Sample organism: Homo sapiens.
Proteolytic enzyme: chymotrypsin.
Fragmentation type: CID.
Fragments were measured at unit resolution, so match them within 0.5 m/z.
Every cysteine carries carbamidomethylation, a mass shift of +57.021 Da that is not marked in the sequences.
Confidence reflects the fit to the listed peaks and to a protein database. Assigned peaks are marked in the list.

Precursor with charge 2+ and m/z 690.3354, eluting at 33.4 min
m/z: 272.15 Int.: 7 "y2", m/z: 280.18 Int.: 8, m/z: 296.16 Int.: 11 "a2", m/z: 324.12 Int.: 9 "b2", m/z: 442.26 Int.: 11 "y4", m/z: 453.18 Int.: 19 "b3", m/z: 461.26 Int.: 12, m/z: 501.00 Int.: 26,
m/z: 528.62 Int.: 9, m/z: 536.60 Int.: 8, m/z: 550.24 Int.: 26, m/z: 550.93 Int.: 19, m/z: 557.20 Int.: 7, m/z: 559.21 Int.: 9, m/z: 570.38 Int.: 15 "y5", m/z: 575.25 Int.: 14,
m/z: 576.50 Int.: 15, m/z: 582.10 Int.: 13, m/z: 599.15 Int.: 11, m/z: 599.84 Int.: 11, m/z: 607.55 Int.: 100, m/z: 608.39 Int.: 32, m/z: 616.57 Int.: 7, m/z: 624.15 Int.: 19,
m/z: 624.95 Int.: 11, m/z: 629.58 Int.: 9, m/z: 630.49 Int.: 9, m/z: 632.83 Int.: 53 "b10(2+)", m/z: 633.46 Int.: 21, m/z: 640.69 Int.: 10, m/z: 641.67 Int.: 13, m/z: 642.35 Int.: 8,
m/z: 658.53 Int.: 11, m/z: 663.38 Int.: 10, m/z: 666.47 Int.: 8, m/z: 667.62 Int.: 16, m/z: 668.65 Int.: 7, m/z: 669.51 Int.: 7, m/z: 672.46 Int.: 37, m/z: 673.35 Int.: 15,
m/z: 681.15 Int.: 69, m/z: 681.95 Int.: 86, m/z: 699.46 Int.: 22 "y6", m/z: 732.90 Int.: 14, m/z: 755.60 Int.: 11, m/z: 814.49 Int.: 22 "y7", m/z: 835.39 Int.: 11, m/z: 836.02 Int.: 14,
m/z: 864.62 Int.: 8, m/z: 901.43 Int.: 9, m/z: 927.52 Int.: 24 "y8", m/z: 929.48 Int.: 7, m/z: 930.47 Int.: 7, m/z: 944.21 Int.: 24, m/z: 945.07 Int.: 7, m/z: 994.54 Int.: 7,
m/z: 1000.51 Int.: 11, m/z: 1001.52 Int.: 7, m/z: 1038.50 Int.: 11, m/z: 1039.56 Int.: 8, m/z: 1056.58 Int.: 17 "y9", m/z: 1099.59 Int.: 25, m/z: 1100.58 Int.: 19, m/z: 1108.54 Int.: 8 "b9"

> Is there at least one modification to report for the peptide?
The answer is no.

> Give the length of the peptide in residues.
Number of residues: 11.

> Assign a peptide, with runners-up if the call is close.
CYELDEKAVRP (0.99)